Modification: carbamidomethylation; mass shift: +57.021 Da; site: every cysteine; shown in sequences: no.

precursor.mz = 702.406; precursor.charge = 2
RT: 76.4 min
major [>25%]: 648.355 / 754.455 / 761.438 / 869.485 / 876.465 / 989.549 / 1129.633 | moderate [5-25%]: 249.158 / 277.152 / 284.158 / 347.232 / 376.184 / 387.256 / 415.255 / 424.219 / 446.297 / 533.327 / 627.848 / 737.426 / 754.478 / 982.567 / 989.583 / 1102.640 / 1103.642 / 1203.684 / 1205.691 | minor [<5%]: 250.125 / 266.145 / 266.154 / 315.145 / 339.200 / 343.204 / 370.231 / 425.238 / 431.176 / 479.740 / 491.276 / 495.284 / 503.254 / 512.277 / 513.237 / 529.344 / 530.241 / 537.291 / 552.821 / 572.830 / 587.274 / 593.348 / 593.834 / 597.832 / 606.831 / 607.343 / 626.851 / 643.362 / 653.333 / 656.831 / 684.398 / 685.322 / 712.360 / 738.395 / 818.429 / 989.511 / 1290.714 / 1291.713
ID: ISTLLDIDSVSIK - 99%
Elemental formula: C62H110N14O22
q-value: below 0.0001
From protein: Apolipoprotein B-100 isoform X1 (apobb.2, A0A9R0AKD4)
Precursor neutral mass: 1402.797 Da
Peak labels:
b3-H2O: 284.16
y3: 347.23
b4: 415.26
DIDS internal: 431.18
y4: 446.30
y9++: 495.28
y5: 533.33
y11-NH3++: 593.83
b6: 643.36
y6: 648.36
y7: 761.44
y8: 876.47
y9: 989.55
y10: 1102.64
y10 13C: 1103.64
y11: 1203.68
y12: 1290.71
y12 13C: 1291.71
Probably co-isolated: YIFIDPQIIQR, 2+, precursor 703.39. Ions: b2 277.15, b3 424.22, y4 529.34, y6 754.46, y7 869.49, y8 982.57, y9 1129.63

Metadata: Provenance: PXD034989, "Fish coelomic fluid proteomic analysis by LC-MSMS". Cleavage enzyme: trypsin. Recorded on timsTOF Pro.